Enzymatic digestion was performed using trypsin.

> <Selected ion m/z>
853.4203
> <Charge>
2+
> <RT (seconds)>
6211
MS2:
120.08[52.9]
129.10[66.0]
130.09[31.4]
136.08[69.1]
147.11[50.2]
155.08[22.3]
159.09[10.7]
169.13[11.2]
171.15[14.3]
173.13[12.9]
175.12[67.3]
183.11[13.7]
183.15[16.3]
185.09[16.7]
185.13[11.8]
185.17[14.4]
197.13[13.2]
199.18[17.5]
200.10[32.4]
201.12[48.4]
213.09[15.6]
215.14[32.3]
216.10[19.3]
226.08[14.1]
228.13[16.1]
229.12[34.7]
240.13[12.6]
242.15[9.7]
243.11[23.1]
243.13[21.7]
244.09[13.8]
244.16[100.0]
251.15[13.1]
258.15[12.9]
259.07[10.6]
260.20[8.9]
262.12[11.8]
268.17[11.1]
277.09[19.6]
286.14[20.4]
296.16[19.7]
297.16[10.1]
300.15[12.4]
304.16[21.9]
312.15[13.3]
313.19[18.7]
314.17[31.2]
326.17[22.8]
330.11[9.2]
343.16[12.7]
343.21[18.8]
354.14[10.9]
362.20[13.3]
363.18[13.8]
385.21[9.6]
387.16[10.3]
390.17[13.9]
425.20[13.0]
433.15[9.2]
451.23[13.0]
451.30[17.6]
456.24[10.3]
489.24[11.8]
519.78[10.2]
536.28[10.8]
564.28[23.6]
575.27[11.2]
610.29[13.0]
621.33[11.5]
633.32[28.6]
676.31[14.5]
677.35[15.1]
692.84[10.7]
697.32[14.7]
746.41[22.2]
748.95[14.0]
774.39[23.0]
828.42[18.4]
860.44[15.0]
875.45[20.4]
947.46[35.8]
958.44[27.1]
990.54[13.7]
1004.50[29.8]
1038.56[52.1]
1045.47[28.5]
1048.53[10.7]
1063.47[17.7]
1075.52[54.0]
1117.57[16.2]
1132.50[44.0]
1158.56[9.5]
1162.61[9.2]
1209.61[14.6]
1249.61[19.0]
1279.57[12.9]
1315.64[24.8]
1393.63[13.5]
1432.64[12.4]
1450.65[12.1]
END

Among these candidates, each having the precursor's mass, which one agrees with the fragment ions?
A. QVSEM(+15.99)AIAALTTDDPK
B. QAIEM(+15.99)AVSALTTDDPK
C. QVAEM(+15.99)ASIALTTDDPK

QAIEM(+15.99)AVSALTTDDPK, option B. Counting the matched b and y ions gives 6 for A, 11 for B and 6 for C.

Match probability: 0.99
Interpreted peaks: 129.10 y1-H2O | 130.09 y1-NH3 | 147.11 y1 | 200.10 b2 | 244.16 y2 | 296.16 b3-NH3 | 313.19 b3 | 425.20 b4-NH3 | 575.27 y5 | 676.31 y6 | 697.32 y13++ | 860.44 y8 | 947.46 y9 | 1117.57 y11 | 1393.63 y13
Probable second peptide in the scan: GSLGGGFSSGGFSGGSFSR [z=2] - 175.12 y1 | 258.15 b3 | 610.29 y6 | 958.44 y10 | 1045.47 y11 | 1132.50 y12 | 1279.57 y13